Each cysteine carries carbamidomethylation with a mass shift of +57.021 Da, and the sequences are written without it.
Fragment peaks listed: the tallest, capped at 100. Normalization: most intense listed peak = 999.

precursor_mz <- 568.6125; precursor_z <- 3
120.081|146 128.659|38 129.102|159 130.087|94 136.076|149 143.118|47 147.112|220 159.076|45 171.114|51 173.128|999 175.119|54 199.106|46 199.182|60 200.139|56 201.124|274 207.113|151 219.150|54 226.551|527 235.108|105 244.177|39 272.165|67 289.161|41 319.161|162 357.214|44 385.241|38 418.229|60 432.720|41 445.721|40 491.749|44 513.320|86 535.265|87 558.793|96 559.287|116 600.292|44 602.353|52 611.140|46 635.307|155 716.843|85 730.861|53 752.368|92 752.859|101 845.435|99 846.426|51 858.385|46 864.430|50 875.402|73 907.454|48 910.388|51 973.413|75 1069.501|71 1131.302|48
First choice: SIAYAESHDQALVGDK - 99%
Chemical formula: C73H114N20O27; Theoretical neutral mass: 1702.8162 Da; Backbone bonds with an ion: 9 of 15; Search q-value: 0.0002; Measured neutral mass: 1702.816 Da; Order not shown by the fragments: S1-I2, Y4-E6, D9-Q10, A11-L12, G14-D15
Interpreted peaks: y1-H2O at 129.102, y1-NH3 at 130.087, immonium Y at 136.076, y1 at 147.112, a2 at 173.128, b2 at 201.124, int(AY-CO) at 207.113, int(AY) at 235.108, b3 at 272.165, y3 at 319.161, y4 at 418.229, y9²⁺ at 491.749, y10²⁺ at 535.265, y6 at 602.353, b6 at 635.307, y13²⁺ at 716.843, y14²⁺ at 752.368, y8 at 845.435

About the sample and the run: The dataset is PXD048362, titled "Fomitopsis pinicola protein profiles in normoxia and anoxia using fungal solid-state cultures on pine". The sample was obtained from Fomitopsis pinicola. Proteolysis: trypsin. The spectra were recorded on Orbitrap Exploris 480.